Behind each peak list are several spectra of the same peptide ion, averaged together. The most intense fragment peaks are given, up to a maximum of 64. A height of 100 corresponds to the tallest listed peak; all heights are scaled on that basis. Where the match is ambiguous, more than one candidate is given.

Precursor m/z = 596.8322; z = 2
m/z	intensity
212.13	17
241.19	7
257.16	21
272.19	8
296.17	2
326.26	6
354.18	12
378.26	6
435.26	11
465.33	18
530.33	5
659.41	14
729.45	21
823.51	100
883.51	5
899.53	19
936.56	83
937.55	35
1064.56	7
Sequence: QQLLYTVAEK (very likely)
Intensity explained: 78% | Cleavages seen: 3 of 9 | From protein: D-mannonate oxidoreductase (uxuB, P39160) | Residues: 75-84
What each peak is:
257.16  b(2)+
465.33  b(4)-H2O+
530.33  y(5)-NH3+
729.45  b(6)-H2O+
823.51  y(7)+
899.53  b(8)-H2O+
936.56  y(8)+
937.55  y(8)+ M+1
1064.56  y(9)+

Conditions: Material from Escherichia coli was analysed. Fragmentation | HCD. Fragment tolerance: 0.5 m/z.